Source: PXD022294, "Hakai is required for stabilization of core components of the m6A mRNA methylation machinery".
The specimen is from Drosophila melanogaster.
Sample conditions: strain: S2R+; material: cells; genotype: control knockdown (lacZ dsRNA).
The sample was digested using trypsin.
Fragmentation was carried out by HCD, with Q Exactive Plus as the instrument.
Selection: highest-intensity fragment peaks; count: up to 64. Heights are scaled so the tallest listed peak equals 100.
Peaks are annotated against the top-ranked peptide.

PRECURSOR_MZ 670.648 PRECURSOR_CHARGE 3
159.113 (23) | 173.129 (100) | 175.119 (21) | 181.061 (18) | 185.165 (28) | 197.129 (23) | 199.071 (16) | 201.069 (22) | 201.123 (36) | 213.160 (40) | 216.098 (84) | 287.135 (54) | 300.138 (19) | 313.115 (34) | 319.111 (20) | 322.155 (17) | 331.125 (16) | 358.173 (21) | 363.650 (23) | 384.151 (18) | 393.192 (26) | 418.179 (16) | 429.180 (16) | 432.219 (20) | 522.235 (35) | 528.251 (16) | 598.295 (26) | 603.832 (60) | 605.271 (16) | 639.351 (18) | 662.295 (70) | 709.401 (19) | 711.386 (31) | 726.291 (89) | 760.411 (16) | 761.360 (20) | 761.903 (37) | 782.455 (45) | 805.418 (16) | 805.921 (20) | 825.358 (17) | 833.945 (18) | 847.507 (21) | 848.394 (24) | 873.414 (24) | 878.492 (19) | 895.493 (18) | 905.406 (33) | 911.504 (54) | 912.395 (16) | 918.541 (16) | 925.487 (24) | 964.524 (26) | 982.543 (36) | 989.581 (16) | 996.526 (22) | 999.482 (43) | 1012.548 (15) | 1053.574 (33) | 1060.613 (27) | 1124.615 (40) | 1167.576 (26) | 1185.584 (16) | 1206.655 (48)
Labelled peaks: 175.119 y1 +R, 322.155 y2 +M[Oxidation], 393.192 y3 +A, 522.235 y4 +E, 726.291 y6 +GM[Oxidation], 363.650 y6²⁺, 825.358 y7 +V, 912.395 y8 +S, 905.406 y15²⁺, 201.123 b2 +SL, 429.180 b3 +C[Nethylmaleimide], 528.251 b4 +V, 999.482 b8, 1185.584 b10 +VS, 605.271 y5-CH4SO, 662.295 y6-CH4SO, 761.360 y7-CH4SO, 848.394 y8-CH4SO, 873.414 y15-CH4SO²⁺, 1167.576 b10-H2O, 173.129 a2
Putative peptide: SLC[Nethylmaleimide]VLKDDVSVGM[Oxidation]EAM[Oxidation]R
Estimated probability: 99%
Elemental formula: C82H140N22O30S3; Calculated monoisotopic mass: 2008.9268 Da; Matched intensity: 36%; Backbone bonds with an ion: 11 of 16; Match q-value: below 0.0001; Species: Drosophila melanogaster; Order taken from the database: S1-L2, L5-D8, G12-M13